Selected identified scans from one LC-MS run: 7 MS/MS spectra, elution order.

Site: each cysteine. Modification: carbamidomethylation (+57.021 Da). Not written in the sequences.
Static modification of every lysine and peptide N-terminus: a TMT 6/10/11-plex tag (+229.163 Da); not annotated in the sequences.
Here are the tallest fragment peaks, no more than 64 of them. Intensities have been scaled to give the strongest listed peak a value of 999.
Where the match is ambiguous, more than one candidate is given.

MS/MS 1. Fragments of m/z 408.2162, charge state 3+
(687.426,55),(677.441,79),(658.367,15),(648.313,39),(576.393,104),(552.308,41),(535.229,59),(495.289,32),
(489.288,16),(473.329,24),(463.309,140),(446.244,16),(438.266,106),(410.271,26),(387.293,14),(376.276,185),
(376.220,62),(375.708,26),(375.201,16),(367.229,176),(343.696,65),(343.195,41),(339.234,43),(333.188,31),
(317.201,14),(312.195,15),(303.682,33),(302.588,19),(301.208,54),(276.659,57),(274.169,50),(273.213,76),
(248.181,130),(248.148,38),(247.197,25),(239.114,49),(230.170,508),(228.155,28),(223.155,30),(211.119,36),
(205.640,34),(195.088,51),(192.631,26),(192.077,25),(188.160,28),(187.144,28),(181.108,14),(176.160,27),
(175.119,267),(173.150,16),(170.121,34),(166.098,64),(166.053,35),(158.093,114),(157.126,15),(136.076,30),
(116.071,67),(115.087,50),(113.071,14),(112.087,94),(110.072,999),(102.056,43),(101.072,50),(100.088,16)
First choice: HAHLCAER
Estimated probability: 0.99
Assigned peaks: {"110.072": "H immonium", "230.170": "cleaved tag", "175.119": "y1+", "367.229": "b1+", "158.093": "y1-NH3+", "438.266": "b2+", "112.087": "R-NH3 immonium", "535.229": "y4+", "339.234": "a1+", "102.056": "E immonium", "648.313": "y5+", "410.271": "a2+", "375.201": "y3+"}

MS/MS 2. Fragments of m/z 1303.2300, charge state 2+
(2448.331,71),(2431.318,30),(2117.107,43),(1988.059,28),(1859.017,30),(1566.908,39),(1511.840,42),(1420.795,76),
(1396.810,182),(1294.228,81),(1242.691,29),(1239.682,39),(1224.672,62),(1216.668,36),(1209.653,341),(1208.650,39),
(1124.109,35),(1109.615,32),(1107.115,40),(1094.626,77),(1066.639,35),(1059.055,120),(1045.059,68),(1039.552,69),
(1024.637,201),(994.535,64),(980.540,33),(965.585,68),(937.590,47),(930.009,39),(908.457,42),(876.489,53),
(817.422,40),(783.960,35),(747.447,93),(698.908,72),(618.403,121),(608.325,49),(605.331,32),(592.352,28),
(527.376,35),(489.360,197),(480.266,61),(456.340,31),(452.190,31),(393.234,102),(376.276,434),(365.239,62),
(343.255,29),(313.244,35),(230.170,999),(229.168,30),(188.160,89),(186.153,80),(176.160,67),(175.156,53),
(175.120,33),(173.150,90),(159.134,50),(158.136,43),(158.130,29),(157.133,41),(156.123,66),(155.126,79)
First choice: YSQKEDKYEEEIK
Estimated probability: 0.99
Assigned peaks: {"230.170": "cleaved tag", "376.276": "y1+", "1209.653": "b6+", "489.360": "y2+", "1396.810": "y7+", "618.403": "y3+", "1059.055": "b11++", "393.234": "b1+", "747.447": "y4+", "1294.228": "prec-H2O++", "1094.626": "b5+", "698.908": "y7++", "1039.552": "y6+", "965.585": "b4+", "994.535": "b10++", "365.239": "a1+", "480.266": "b2+", "876.489": "y5+", "608.325": "b3+", "937.590": "a4+", "2117.107": "b11+", "1511.840": "y8+", "1107.115": "y12++", "1566.908": "b7+", "930.009": "b9++", "783.960": "b7++", "605.331": "b6++", "1859.017": "b9+", "1988.059": "b10+"}

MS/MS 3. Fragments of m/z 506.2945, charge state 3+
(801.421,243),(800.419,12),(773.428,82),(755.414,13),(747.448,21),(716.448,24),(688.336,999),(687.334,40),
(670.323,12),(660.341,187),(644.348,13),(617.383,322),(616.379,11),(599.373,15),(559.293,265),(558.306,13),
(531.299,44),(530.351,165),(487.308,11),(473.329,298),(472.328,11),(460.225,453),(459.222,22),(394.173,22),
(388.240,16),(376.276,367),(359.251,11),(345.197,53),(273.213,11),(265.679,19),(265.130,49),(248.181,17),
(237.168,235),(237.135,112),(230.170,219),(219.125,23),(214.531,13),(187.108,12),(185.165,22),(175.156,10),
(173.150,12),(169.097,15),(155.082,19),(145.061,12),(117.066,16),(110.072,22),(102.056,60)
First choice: DDVELVSGPK
Estimated probability: 0.99
Assigned peaks: {"688.336": "b4+", "460.225": "b2+", "376.276": "y1+", "617.383": "y4+", "473.329": "y2+", "559.293": "b3+", "801.421": "b5+", "237.168": "y2++", "230.170": "cleaved tag", "660.341": "a4+", "530.351": "y3+", "773.428": "a5+", "102.056": "E immonium", "345.197": "b1+", "531.299": "a3+", "716.448": "y5+", "155.082": "int. GP", "265.679": "y3++", "117.066": "int. SG-CO", "599.373": "y4-H2O+", "169.097": "int. VS-H2O", "145.061": "int. SG", "670.323": "b4-H2O+", "187.108": "int. VS", "359.251": "y1-NH3+"}

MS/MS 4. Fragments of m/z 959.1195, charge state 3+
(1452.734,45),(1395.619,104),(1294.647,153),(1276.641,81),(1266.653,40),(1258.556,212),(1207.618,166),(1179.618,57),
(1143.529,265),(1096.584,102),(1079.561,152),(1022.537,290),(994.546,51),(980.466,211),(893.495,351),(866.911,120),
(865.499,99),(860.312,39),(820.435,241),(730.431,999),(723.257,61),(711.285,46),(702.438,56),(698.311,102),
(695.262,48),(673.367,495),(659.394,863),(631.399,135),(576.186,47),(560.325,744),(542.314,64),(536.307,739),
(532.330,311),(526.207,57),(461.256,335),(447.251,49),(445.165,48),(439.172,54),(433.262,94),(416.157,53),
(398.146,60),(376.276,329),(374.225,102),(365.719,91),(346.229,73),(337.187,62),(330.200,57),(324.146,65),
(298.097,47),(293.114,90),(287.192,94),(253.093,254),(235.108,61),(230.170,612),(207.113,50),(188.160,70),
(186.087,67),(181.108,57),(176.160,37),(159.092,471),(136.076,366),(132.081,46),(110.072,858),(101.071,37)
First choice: GSSVVAYEGQSWHDYCFHCK
Estimated probability: 0.99
Assigned peaks: {"730.431": "b6+", "659.394": "b5+", "110.072": "H immonium", "560.325": "b4+", "536.307": "y2+", "230.170": "cleaved tag", "673.367": "y3+", "159.092": "W immonium", "136.076": "Y immonium", "893.495": "b7+", "461.256": "b3+", "376.276": "y1+", "532.330": "a4+", "1022.537": "b8+", "1143.529": "y6+", "253.093": "int. HD", "820.435": "y4+", "1258.556": "y7+", "980.466": "y5+", "1207.618": "b10+", "1294.647": "b11+", "1079.561": "b9+", "631.399": "a5+", "866.911": "b14++", "1395.619": "y8+", "698.311": "y8++", "374.225": "b2+", "865.499": "a7+", "287.192": "b1+", "433.262": "a3+", "293.114": "int. YE", "1276.641": "b11-H2O+", "346.229": "a2+", "186.087": "int. GQ", "324.146": "int. WH", "542.314": "b4-H2O+", "337.187": "y3++", "235.108": "int. AY", "526.207": "int. SWHD", "1179.618": "a10+", "702.438": "a6+", "439.172": "int. WHD", "416.157": "int. HDY", "994.546": "a8+", "207.113": "int. AY-CO", "445.165": "int. CFH", "298.097": "int. HC", "576.186": "int. HDYC", "1266.653": "a11+", "101.071": "Q immonium"}

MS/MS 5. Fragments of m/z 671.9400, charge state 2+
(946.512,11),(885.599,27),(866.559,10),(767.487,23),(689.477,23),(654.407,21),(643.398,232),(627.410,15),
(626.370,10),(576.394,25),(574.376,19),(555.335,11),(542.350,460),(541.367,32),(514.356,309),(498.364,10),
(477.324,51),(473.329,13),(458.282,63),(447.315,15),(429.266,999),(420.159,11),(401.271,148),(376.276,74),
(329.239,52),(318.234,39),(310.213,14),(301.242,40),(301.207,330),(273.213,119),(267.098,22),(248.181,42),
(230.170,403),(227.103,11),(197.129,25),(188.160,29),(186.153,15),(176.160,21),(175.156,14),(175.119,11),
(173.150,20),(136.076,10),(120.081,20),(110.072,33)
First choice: VEPVLVTK
Estimated probability: 0.90
Assigned peaks: {"230.170": "cleaved tag", "376.276": "y1+", "458.282": "b2+", "329.239": "b1+", "477.324": "y2+", "301.242": "a1+", "885.599": "y6+", "576.394": "y3+", "767.487": "b5+", "689.477": "y4+", "654.407": "b4+", "555.335": "b3+", "866.559": "b6+"}

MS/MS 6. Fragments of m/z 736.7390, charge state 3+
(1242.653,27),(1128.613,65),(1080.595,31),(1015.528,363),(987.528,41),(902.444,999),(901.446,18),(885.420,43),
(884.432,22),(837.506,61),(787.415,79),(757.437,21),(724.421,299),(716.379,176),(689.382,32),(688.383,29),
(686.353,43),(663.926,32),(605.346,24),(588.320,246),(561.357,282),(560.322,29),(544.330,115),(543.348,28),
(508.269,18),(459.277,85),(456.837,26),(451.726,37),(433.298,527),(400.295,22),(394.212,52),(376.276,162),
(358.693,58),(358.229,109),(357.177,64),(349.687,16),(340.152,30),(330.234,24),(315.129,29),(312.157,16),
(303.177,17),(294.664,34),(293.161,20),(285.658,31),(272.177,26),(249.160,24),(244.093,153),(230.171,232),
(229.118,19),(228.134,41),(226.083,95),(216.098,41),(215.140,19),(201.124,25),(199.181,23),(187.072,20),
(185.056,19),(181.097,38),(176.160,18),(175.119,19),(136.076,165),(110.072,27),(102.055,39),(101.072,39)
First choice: QTEQADLINELYQGK
Estimated probability: 0.99
Assigned peaks: {"902.444": "b6+", "433.298": "y2+", "1015.528": "b7+", "724.421": "y4+", "561.357": "y3+", "588.320": "b3+", "230.171": "cleaved tag", "716.379": "b4+", "136.076": "Y immonium", "376.276": "y1+", "244.093": "int. NE", "544.330": "y3-NH3+", "358.229": "b1+", "226.083": "int. NE-H2O", "459.277": "b2+", "787.415": "b5+", "1128.613": "b8+", "357.177": "int. INE", "837.506": "y5+", "885.420": "b6-NH3+", "216.098": "int. NE-CO", "228.134": "int. IN", "987.528": "a7+", "101.072": "Q immonium", "102.055": "E immonium", "1080.595": "y7+", "688.383": "a4+", "315.129": "int. QAD", "560.322": "a3+", "543.348": "y3-H2O+", "1242.653": "b9+", "201.124": "int. DL-CO", "330.234": "a1+", "884.432": "b6-H2O+", "187.072": "int. AD", "229.118": "int. DL"}

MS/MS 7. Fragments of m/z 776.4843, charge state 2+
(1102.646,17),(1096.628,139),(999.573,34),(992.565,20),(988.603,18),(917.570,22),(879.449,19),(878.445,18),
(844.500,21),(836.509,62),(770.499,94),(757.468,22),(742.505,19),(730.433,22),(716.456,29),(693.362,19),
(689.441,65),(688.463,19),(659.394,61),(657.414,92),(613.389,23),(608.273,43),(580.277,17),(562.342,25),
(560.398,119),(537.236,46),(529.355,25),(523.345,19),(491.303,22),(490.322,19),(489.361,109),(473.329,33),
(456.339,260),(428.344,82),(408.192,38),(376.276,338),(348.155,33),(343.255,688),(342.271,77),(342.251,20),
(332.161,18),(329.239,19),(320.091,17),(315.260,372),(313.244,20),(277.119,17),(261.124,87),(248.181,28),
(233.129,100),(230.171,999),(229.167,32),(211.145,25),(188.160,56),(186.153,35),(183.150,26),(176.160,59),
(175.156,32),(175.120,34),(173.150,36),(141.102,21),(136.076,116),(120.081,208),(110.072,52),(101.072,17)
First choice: IIPYFEALK
Estimated probability: 0.99
Assigned peaks: {"230.171": "cleaved tag", "343.255": "b1+", "315.260": "a1+", "376.276": "y1+", "456.339": "b2+", "120.081": "F immonium", "1096.628": "y7+", "560.398": "y3+", "136.076": "Y immonium", "489.361": "y2+", "233.129": "int. PY-CO", "261.124": "int. PY", "428.344": "a2+", "689.441": "y4+", "836.509": "y5+", "537.236": "int. PYFE", "608.273": "int. PYFEA", "408.192": "int. PYF", "999.573": "y6+", "348.155": "int. FEA", "716.456": "b4+", "183.150": "int. IP-CO", "211.145": "int. IP", "992.565": "b6+", "688.463": "a4+", "277.119": "int. FE"}

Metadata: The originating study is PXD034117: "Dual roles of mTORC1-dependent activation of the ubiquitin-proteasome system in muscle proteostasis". Biological source: Mus musculus. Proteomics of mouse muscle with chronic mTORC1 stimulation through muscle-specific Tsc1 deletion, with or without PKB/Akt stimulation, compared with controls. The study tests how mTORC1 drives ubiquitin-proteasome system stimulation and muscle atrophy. Sample details: material: skeletal muscle. Digestion: trypsin. Instrument for these spectra: Q Exactive HF.